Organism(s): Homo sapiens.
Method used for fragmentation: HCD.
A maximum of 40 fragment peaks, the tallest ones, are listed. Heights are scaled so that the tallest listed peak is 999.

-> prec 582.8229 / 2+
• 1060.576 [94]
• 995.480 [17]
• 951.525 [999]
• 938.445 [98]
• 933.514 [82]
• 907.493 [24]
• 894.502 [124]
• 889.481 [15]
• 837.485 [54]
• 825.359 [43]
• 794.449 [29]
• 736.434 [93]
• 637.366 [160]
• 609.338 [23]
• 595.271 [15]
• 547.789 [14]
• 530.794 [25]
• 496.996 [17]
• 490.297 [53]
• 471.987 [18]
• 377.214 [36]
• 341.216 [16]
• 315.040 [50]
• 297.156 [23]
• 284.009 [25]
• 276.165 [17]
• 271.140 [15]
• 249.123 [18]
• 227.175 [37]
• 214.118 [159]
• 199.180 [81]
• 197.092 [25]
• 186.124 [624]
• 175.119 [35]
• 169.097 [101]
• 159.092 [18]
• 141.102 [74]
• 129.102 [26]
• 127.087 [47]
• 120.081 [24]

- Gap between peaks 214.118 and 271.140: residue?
  The two peaks differ by 57.022; this matches glycine (G), residue mass 57.021.

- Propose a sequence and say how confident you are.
  NVGGTVFLTTR
Confidence: 99%
Close rivals: nothing close

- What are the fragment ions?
  175.119 y1
276.165 y2
377.214 y3
490.297 y4
637.366 y5
736.434 y6
837.485 y7
894.502 y8
951.525 y9
214.118 b2
271.140 b3
889.481 b9
933.514 y9-H2O
197.092 b2-NH3
186.124 a2
120.081 F immonium

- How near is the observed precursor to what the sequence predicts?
  The error is +1.2 ppm, given a calculated m/z of 582.8222.

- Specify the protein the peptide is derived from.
  BTB/POZ domain-containing protein KCTD17 (KCTD17, Q8N5Z5), residues 29 to 39.